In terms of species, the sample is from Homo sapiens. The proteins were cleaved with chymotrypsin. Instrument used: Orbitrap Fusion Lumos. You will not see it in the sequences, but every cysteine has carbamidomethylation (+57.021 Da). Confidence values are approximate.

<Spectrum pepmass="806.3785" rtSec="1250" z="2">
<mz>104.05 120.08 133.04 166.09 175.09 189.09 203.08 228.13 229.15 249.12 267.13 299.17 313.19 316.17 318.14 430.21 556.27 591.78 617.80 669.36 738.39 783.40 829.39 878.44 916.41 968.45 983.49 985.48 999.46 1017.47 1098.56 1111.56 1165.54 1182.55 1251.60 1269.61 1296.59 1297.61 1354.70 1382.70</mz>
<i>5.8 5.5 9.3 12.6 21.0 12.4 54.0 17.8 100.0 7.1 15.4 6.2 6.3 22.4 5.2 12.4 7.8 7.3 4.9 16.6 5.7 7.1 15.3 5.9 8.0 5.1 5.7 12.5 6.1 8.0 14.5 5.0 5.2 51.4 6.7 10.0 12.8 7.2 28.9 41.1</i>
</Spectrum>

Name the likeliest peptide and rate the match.
MAINPSKENLCSTF - very high, 99%

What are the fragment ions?
104.05 is imm(M); 120.08 is imm(F); 133.04 is imm(C(cam)); 166.09 is y1; 175.09 is a2; 189.09 is internal ST; 203.08 is b2; 228.13 is internal IN; 249.12 is y2-H2O; 267.13 is y2; 299.17 is internal AIN; 313.19 is internal PSK; 316.17 is b3; 430.21 is b4; 556.27 is internal PSKEN; 591.78 is y10++; 669.36 is internal PSKENL; 968.45 is b9-NH3; 985.48 is b9; 1098.56 is b10; 1182.55 is y10; 1296.59 is y11

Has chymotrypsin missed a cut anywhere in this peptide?
The count is 1, after L10.

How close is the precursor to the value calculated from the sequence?
Error -0.5 ppm vs. calculated m/z 806.3789.

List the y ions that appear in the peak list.
y1, y2, y10 and y11.